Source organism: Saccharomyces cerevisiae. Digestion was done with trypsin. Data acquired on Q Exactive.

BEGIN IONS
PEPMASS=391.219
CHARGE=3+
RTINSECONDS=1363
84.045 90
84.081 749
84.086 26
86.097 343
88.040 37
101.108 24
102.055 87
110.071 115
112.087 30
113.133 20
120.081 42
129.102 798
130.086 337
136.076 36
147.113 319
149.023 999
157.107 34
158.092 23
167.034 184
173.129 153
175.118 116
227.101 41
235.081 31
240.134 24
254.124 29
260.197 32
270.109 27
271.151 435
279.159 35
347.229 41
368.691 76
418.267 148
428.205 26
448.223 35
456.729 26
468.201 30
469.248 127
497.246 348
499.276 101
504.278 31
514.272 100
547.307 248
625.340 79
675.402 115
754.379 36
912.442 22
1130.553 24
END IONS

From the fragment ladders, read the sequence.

Since the precursor at m/z 391.219 has charge 3+, its neutral mass is 1170.635 Da.

y fragments, read from the C-terminus, starting with one water and one proton (19.018):
y1 147.113: +128.095 = K
y2 260.197: +113.084 = L/I
y3 347.229: +87.032 = S
y4 418.267: +71.038 = A
y5 547.307: +129.040 = E
y6 675.402: +128.095 = K
Mass difference, last y ion to MH+: 496.24 = an unread stretch

The b-ion series, read from the N-terminus, with a start of 1.007 (one proton):
b2 271.151: +270.144 = a gap (could be N + R, in either order)
b4 497.246: +226.095 = a gap (could be E + P, in either order)
b5 625.340: +128.094 = K
b6 754.379: +129.039 = E
b8 912.442: +158.063 = a gap (could be A + S, or G + T, in either order)
Gap between the last b ion and the whole peptide (MH+, less water): 241.19 = a gap (could be K + L/I, in either order)

Partial sequence: (270.144 Da)(226.095 Da)KEASLK. Any L could be I.

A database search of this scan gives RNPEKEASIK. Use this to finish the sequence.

270.144 Da is RN, whose residues add up to 270.144.
226.095 Da is PE, whose residues add up to 226.095.
Its calculated mass is 1170.636 Da, and the precursor gives 1170.635.

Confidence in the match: 99%
Labelled peaks: 147.113 is y1, 260.197 is y2, 347.229 is y3, 418.267 is y4, 547.307 is y5, 675.402 is y6, 271.151 is b2, 497.246 is b4, 625.340 is b5, 754.379 is b6, 912.442 is b8, 456.729 is b8^2, 129.102 is y1-H2O, 130.086 is y1-NH3, 254.124 is b2-NH3, 368.691 is b6-H2O^2, 469.248 is a4, 227.101 is int. PE, 84.045 is immonium E-H2O, 84.081 is immonium K-NH3, 86.097 is immonium L/I, 101.108 is immonium K, 102.055 is immonium E, 112.087 is immonium R-NH3